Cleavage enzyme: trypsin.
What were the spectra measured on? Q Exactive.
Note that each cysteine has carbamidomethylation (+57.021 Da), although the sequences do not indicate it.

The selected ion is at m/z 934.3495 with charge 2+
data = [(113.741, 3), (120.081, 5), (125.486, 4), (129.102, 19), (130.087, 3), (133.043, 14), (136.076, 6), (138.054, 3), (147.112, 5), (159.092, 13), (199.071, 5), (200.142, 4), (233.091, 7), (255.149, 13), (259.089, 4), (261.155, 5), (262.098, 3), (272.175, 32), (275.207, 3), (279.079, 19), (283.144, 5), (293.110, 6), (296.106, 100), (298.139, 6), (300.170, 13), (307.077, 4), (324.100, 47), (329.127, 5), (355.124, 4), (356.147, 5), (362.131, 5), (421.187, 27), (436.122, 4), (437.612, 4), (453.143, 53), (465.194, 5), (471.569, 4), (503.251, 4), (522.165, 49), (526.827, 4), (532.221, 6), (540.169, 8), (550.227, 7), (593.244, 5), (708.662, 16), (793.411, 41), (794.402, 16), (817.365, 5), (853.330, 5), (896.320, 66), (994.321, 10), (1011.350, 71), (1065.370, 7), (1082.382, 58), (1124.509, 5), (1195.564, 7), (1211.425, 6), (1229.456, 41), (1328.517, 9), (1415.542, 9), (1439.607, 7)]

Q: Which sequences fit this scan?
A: CYESVFAN[+0.9840]GCEECNK
Conf.: 99%

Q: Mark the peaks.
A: 120.081 = imm. F, 129.102 = y1-H2O, 130.087 = y1-NH3, 133.043 = a1, 136.076 = imm. Y, 147.112 = y1, 259.089 = internal EE, 261.155 = y2, 293.110 = internal YE, 296.106 = a2, 324.100 = b2, 421.187 = y3, 453.143 = b3, 522.165 = b4-H2O, 532.221 = y4-H2O, 540.169 = b4, 550.227 = y4, 896.320 = y7, 994.321 = y8-NH3, 1011.350 = y8, 1082.382 = y9, 1229.456 = y10, 1328.517 = y11, 1415.542 = y12

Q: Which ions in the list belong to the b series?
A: b2, b3 and b4.

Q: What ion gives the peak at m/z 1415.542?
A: m/z 1415.542 is due to y12, that is, the last 12 residues (SVFANGCEECNK), charge 1+.